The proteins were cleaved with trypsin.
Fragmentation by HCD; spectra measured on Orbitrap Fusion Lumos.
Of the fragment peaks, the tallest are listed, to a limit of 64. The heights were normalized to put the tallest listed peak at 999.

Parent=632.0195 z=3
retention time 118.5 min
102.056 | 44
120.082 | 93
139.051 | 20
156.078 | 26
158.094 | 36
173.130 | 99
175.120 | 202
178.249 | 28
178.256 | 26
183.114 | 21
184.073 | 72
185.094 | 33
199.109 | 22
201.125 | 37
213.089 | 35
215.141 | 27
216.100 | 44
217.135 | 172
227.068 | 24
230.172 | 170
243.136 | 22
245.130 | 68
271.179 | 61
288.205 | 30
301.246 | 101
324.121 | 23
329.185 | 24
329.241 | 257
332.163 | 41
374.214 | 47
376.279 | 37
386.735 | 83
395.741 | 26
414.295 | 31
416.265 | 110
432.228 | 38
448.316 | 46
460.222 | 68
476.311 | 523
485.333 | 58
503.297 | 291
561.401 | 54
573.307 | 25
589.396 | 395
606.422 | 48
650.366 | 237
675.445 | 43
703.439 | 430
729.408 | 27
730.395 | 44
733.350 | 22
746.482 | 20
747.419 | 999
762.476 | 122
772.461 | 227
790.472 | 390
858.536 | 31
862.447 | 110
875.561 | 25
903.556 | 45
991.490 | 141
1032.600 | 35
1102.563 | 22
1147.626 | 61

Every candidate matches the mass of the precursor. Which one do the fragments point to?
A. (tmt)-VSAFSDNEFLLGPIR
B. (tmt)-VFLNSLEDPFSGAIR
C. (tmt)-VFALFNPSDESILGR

(tmt)-VFLNSLEDPFSGAIR, option B. The number of matched b and y ions is 4 for A, 17 for B and 3 for C.

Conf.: 99%
Peak labels: 175.120 -> y1, 288.205 -> y2, 416.265 -> y4, 503.297 -> y5, 650.366 -> y6, 747.419 -> y7, 374.214 -> y7²⁺, 862.447 -> y8, 991.490 -> y9, 329.241 -> b1, 476.311 -> b2, 589.396 -> b3, 703.439 -> b4, 790.472 -> b5, 903.556 -> b6, 1032.600 -> b7, 1147.626 -> b8, 158.094 -> y1-NH3, 271.179 -> y2-NH3, 729.408 -> y7-H2O, 730.395 -> y7-NH3, 772.461 -> b5-H2O, 301.246 -> a1, 448.316 -> a2, 561.401 -> a3, 675.445 -> a4, 762.476 -> a5, 875.561 -> a6, 173.130 -> SL-CO internal, 183.114 -> SL-H2O internal, 185.094 -> DP-CO internal, 201.125 -> SL internal, 213.089 -> DP internal, 215.141 -> LE-CO internal, 216.100 -> SGA internal, 217.135 -> PF-CO internal, 243.136 -> LE internal, 245.130 -> PF internal, 329.185 -> SGAI internal, 332.163 -> PFS internal, 460.222 -> PFSGA internal, 573.307 -> PFSGAI internal, 102.056 -> immonium E, 120.082 -> immonium F, 230.172 -> tag ion